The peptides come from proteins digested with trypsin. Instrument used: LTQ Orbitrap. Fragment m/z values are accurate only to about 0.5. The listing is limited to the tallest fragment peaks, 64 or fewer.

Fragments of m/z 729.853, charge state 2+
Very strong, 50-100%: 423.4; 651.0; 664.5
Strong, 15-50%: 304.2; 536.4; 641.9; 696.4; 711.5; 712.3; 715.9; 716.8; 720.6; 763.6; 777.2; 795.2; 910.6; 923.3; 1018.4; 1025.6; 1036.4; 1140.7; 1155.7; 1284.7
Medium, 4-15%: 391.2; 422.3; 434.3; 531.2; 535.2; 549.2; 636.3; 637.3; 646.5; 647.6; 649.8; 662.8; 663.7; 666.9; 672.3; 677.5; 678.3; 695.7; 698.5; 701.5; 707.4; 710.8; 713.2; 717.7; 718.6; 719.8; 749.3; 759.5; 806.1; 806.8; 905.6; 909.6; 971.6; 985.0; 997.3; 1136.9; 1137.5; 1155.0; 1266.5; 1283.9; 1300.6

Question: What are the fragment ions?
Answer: 423.4 y(3), 434.3 b(4), 531.2 b(5)-H2O, 536.4 y(4), 549.2 b(5), 641.9 y(10)-H2O++, 646.5 y(5)-H2O, 647.6 y(5)-NH3, 651.0 y(10)++, 664.5 y(5), 678.3 b(6)-H2O, 696.4 b(6), 763.6 y(6), 777.2 b(7)-H2O, 795.2 b(7), 910.6 y(7), 923.3 b(8), 1018.4 b(9)-H2O, 1025.6 y(8), 1036.4 b(9), 1140.7 y(9), 1300.6 y(10)

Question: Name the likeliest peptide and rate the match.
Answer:
* SAC[Carbamidomethyl]DDFVQILER[Label:13C(6)]: 0.99

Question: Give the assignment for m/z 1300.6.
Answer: m/z 1300.6 is identified as y(10), representing the last 10 residues (CDDFVQILER), charge 1+.

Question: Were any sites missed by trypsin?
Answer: Zero.

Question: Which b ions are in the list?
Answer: b4, b5, b6, b7, b8 and b9.